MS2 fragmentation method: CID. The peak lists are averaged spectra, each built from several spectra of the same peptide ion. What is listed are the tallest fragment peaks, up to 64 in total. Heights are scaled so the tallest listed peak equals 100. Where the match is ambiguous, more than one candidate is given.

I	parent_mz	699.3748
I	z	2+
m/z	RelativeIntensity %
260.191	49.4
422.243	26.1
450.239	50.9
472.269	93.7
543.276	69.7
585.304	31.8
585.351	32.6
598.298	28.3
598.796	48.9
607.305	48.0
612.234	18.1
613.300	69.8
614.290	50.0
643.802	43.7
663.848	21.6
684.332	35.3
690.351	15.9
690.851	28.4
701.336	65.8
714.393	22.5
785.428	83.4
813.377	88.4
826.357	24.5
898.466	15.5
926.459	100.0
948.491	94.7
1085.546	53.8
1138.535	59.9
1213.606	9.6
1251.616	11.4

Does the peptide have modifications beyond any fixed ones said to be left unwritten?
No, there is none to report.

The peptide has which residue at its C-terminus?
Residue: lysine (K).

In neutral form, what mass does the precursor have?
First m/z − 1.00728, then × 2: 1396.735 Da.

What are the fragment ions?
y2+ +IK 260.191
y4+ +PD 472.269
y5+ +L 585.351
y6+ +E 714.393
y7+ +A 785.428
y8+ +Y 948.491
y9+ +H 1085.546
y9++ 543.276
y10+ +Q 1213.606
y10++ 607.305
y11++ +L 663.848
b4+ 450.239
b5+ +Y 613.300
b6+ +A 684.332
b7+ +E 813.377
b8+ +L 926.459
b10+ +PD 1138.535
b11+ +I 1251.616
y10-H2O++ 598.298
y10-NH3++ 598.796
a4+ 422.243
a5+ 585.304
a8+ 898.466
p-NH3++ 690.851

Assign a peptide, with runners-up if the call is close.
ALQHYAELPDIK [0.99]